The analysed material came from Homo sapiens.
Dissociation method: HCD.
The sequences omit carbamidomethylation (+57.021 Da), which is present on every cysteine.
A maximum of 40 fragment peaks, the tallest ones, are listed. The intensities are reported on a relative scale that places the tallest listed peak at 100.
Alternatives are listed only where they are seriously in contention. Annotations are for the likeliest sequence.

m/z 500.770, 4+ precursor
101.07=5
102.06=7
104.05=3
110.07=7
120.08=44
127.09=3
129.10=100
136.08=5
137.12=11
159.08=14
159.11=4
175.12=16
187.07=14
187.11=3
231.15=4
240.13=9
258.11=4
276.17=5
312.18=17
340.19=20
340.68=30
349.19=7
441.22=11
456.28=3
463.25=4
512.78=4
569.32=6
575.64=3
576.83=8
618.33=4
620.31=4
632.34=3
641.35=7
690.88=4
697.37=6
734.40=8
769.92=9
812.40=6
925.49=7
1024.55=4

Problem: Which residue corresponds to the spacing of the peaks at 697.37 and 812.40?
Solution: The step is 115.03; aspartate (D) has residue mass 115.03 and matches it.

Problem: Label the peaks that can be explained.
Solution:
m/z 175.12: y1 +R
m/z 312.18: y2 +H
m/z 441.22: y3 +E
m/z 569.32: y4 +K
m/z 697.37: y5 +Q
m/z 349.19: y5^2
m/z 812.40: y6 +D
m/z 925.49: y7 +L
m/z 463.25: y7^2
m/z 1024.55: y8 +V
m/z 512.78: y8^2
m/z 576.83: y9^2 +K
m/z 641.35: y10^2 +E
m/z 690.88: y11^2 +V
m/z 734.40: y12^2 +S
m/z 769.92: y13^2 +A
m/z 575.64: y15^3 +DA
m/z 618.33: y16^3 +K
m/z 276.17: b2 +FK
m/z 620.31: b6
m/z 340.19: y5-18^2
m/z 340.68: y5-17^2
m/z 632.34: y10-18^2
m/z 159.08: int. AS
m/z 159.11: int. SV-28
m/z 187.07: int. DA
m/z 187.11: int. SV
m/z 258.11: int. DAA
m/z 456.28: int. VEKV
m/z 101.07: Q immonium
m/z 102.06: E immonium
m/z 110.07: H immonium
m/z 120.08: F immonium

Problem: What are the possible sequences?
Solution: FKDAASVEKVLDQKEHR
Match confidence: confident

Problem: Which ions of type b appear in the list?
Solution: b2 and b6.

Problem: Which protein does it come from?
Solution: Heterogeneous nuclear ribonucleoprotein A/B (HNRNPAB, Q99729), residues 117 to 133.

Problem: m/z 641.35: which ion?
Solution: m/z 641.35, ion y10^2, the last 10 residues (EKVLDQKEHR), charge 2+.